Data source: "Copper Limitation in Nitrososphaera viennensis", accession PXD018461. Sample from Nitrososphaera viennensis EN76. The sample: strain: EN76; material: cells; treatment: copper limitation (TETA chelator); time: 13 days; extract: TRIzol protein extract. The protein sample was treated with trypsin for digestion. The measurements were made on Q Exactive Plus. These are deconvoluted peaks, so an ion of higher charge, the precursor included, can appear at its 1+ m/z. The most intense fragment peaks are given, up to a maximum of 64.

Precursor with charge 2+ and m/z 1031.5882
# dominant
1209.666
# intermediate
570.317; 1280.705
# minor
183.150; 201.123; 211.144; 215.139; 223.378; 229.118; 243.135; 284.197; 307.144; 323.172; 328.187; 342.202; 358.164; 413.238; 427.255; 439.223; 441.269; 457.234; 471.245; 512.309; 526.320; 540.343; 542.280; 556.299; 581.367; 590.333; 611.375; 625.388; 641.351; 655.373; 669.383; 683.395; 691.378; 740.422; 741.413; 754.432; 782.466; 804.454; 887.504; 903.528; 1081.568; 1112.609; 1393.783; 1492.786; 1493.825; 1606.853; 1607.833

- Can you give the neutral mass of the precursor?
  Applying (m/z − 1.00728) × 2 yields 2061.162 Da.

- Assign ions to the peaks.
  internal-SL: 201.123
a2: 215.139
internal-EV: 229.118
b2: 243.135
internal-VLA: 284.197
y2: 307.144
internal-PPQ: 323.172
internal-VEV: 328.187
b3: 342.202
internal-EVE: 358.164
internal-VEVV: 427.255
internal-EVVL: 441.269
b4: 471.245
b5: 570.317
internal-PSLALV: 581.367
y5: 590.333
b6: 669.383
b7: 782.466
y8: 887.504
y10: 1112.609
y11: 1209.666
y12: 1280.705
y13: 1393.783

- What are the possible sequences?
  1. LEVEVVLAPPQPSLALVC(+57.02)K | 99%